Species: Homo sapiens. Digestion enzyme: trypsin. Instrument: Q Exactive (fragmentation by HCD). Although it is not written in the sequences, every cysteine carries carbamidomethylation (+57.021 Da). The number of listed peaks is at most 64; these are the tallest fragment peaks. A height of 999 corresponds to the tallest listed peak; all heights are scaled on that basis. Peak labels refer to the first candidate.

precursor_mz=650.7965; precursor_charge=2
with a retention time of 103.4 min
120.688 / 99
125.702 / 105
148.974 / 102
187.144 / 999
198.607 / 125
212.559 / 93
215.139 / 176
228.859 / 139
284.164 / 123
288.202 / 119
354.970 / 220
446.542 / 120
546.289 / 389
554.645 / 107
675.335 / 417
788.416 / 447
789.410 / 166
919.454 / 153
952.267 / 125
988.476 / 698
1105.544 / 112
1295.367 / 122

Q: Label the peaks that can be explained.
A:
ion	m/z
y2	288.202
y4	546.289
y5	675.335
y6	788.416
y7	919.454
b2	215.139
y8-98	988.476
b3-98	284.164
a2	187.144

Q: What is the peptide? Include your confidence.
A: TLS(+79.97)MIEEEIR
Reliability: 99%
Alternatives: nothing close

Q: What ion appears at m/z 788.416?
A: What appears at m/z 788.416 is y6, namely the last 6 residues (IEEEIR), charge 1+.